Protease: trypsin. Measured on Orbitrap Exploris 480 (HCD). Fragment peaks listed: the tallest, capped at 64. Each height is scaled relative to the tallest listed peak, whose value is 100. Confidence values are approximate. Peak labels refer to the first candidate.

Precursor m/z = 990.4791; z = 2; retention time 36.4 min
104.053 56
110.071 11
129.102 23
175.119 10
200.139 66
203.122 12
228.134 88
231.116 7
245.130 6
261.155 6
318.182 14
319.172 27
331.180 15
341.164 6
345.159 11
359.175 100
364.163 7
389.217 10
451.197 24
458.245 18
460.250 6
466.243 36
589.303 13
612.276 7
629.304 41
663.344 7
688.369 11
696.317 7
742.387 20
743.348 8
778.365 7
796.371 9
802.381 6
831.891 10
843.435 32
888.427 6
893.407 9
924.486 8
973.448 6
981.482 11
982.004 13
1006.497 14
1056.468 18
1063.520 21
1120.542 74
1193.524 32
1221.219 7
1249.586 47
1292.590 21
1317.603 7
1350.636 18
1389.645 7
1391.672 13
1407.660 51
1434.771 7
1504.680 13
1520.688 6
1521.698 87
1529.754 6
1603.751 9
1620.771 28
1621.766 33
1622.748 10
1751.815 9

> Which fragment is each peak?
110.071 = imm. H; 129.102 = y1-H2O; 261.155 = y3; 318.182 = b3; 364.163 = y4; 389.217 = b4; 451.197 = y5; 460.250 = b5; 589.303 = b6; 663.344 = y7; 688.369 = b7; 778.365 = y8; 796.371 = y15^2+; 831.891 = y16^2+; 888.427 = y17^2+; 893.407 = y9; 924.486 = b9; 981.482 = p-H2O^2+; 1056.468 = y10; 1193.524 = y11; 1292.590 = y12; 1317.603 = b12; 1391.672 = y13; 1520.688 = y14; 1529.754 = b14

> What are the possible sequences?
  GFIAAEVVHYDDLVSCGGK, probability 0.99
Apparently also in the isolation window: NLMVNGTEGGYTLYFGSR (2+, m/z 989.97): 175.119 = y1; 228.134 = b2; 319.172 = y3; 359.175 = b3; 458.245 = b4; 466.243 = y4; 629.304 = b6; 742.387 = y6; 843.435 = y7; 1006.497 = y8; 1063.520 = y9; 1120.542 = y10; 1249.586 = y11; 1350.636 = b13; 1521.698 = y14